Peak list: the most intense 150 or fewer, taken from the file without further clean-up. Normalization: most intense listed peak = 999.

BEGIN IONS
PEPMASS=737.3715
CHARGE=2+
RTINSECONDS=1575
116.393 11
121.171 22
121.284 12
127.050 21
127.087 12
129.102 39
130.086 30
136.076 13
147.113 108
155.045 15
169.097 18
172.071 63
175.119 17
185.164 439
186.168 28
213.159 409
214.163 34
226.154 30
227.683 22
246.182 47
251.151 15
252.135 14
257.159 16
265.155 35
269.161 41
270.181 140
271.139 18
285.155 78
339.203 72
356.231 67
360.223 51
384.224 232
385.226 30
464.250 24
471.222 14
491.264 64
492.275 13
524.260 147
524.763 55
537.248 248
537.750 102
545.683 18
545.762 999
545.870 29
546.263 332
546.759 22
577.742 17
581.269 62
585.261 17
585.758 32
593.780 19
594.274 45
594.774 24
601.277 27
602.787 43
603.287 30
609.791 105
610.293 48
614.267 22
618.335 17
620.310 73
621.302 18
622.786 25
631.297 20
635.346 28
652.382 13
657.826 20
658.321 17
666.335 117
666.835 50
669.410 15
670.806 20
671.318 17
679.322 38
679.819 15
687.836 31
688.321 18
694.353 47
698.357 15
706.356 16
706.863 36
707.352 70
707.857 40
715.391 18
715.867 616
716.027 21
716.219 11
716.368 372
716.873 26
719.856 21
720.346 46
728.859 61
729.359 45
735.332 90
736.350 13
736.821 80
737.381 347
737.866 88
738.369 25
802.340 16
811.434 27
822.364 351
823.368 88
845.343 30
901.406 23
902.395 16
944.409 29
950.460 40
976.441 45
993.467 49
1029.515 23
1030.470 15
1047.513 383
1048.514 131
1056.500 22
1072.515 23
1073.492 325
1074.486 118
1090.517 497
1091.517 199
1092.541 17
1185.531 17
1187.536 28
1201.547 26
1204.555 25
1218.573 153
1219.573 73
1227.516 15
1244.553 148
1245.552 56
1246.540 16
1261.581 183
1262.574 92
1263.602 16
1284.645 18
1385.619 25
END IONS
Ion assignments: y1+ +K = 147.113, y2+ +V = 246.182, y3+ +N = 360.223, y4+ +M = 491.264, y5+ +E = 620.310, y6+ +D = 735.332, y7+ +S = 822.364, y8+ +K(carb) = 993.467, y9+ +P = 1090.517, y9++ = 545.762, y10+ +N = 1204.555, y10++ = 602.787, y11+ +G = 1261.581, y11++ = 631.297, y12++ +L = 687.836, b2+ +VL = 213.159, b3+ +G = 270.181, b4+ +N = 384.224, b6+ +PK(carb) = 652.382, y1-H2O+ = 129.102, y1-NH3+ = 130.086, y8-NH3+ = 976.441, y9-H2O+ = 1072.515, y9-NH3+ = 1073.492, y9-NH3++ = 537.248, y10-NH3+ = 1187.536, y10-H2O++ = 593.780, y10-NH3++ = 594.274, y11-NH3+ = 1244.553, y11-NH3++ = 622.786, y12-NH3++ = 679.322, b5-NH3+ = 464.250, b6-NH3+ = 635.346, a2+ = 185.164, a4+ = 356.231, prec-NH3++ = 728.859, internal GN = 172.071, internal PK(carb) = 269.161, internal LGN = 285.155, internal PK(carb)SD = 471.222, a2+ 13C = 186.168, b2+ 13C = 214.163, b4+ 13C = 385.226, y9-NH3++ 13C = 537.750, y9++ 13C = 546.263, y10-NH3++ 13C = 594.774, y10++ 13C = 603.287, y12-NH3++ 13C = 679.819, prec-NH3++ 13C = 729.359, y7+ 13C = 823.368, y9-NH3+ 13C = 1074.486, y9+ 13C = 1091.517, y11-NH3+ 13C = 1245.552, y11+ 13C = 1262.574
Best match: VLGNPK(carb)SDEMNVK
Estimated confidence: fairly high, 90%
Formula: C61H104N18O22S
Share of listed intensity explained: 60%
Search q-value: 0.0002
Order taken from the database: none

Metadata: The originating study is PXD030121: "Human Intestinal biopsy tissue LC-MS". Sampled organism(s): Homo sapiens. Proteomic analysis of colon biopsy tissue from ulcerative colitis patients, comparing responders and non-responders to infliximab, and severe versus mild disease without infliximab history. The aim is to identify candidate drug targets and predictors of non-response to infliximab. Experimental condition: material: colon biopsy tissue; clinical group: severe ulcerative colitis; treatment: none (no infliximab history). Enzyme used for proteolysis: trypsin. These are HCD spectra acquired on Orbitrap Exploris 480.